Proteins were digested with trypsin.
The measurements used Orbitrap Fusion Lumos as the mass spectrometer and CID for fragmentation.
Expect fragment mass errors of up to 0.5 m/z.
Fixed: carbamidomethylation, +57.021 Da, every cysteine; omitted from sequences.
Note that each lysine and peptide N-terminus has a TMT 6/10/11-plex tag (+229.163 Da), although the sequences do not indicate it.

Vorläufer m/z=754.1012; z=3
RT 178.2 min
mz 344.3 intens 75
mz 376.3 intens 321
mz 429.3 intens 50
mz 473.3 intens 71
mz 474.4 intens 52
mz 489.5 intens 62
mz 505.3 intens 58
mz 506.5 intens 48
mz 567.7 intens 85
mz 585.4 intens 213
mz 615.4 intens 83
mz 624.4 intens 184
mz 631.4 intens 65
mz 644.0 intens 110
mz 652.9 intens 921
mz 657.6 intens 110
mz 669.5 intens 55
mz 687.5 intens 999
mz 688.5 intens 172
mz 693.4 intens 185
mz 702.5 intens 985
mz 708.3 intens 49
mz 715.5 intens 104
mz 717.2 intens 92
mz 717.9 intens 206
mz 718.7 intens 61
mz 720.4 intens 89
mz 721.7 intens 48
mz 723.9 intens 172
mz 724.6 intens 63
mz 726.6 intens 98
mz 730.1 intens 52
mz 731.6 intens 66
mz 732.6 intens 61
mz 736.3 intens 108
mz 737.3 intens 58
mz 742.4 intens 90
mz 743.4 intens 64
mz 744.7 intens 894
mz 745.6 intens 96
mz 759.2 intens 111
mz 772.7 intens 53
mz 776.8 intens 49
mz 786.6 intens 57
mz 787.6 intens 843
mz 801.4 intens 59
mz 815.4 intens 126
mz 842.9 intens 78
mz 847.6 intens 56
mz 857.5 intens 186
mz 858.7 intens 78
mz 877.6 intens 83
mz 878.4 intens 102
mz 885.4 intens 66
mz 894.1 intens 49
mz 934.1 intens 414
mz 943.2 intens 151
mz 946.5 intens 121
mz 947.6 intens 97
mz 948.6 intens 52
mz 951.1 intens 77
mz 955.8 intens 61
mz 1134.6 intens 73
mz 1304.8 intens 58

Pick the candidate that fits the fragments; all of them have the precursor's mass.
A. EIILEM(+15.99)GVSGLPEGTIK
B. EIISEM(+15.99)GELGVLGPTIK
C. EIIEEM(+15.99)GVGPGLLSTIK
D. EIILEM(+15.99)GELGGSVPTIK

The peptide is EIISEM(+15.99)GELGVLGPTIK (B). b and y ion matches: 8 for A, 14 for B, 4 for C and 10 for D.

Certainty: 0.99
Peak identities: 344.3 y4^2, 376.3 y1, 429.3 y6^2, 489.5 y2, 567.7 b8^2, 585.4 b3, 615.4 b9-H2O^2, 624.4 b9^2, 644.0 b10-H2O^2, 652.9 b10^2, 669.5 y4-H2O, 687.5 y4, 688.5 y4 iso1, 693.4 b11-H2O^2, 702.5 b11^2, 726.6 y5-H2O, 744.7 y5, 745.6 y5 iso1, 759.2 b12^2, 787.6 b13^2, 801.4 b5, 857.5 y6, 858.7 y6 iso1, 877.6 b15-H2O^2, 934.1 b16-H2O^2, 948.6 b6, 1134.6 b8, 1304.8 b10